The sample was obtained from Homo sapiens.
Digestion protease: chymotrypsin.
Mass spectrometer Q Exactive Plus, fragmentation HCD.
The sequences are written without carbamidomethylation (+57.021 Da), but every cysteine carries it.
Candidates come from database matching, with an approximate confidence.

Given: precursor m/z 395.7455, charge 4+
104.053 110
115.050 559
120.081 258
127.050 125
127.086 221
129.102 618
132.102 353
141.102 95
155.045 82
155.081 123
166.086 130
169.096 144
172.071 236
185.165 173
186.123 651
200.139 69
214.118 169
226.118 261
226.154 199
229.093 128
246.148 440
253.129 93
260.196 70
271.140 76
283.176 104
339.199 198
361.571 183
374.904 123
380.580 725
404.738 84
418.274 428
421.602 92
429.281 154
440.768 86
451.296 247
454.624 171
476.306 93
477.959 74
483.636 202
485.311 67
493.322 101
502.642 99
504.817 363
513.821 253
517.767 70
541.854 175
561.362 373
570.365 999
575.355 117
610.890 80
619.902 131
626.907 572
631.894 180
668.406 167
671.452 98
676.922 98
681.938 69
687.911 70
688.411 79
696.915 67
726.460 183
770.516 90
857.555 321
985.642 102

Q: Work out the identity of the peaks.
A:
132.102 y1+ +L
260.196 y2+ +K
671.452 y6+
770.516 y7+ +V
857.555 y8+ +S
429.281 y8++
985.642 y9+ +K
541.854 y10++ +P
361.571 y10+++
570.365 y11++ +G
380.580 y11+++
626.907 y12++ +L
418.274 y12+++
451.296 y13+++ +V
115.050 b2+ +GG
229.093 b3+ +N
561.362 y11-H2O++
127.086 int. GP-CO
155.081 int. GP
172.071 int. GN
186.123 int. NV-CO
200.139 int. AK
214.118 int. NV
226.154 int. PK
271.140 int. GNV
283.176 int. GPK

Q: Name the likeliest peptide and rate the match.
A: GGNVLGPKSVARIAKL
Conf.: almost certain, 99%
Not ruled out: none found

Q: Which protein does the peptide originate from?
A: Large ribosomal subunit protein eL8 (RPL7A, P62424), residues 238 to 253.

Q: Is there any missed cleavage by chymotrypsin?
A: The number of missed sites is 1: after L5.

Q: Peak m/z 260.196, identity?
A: mz=260.196; ion=y2+; description=the last 2 residues (KL), charge 1+

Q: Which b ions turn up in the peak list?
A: b2 and b3.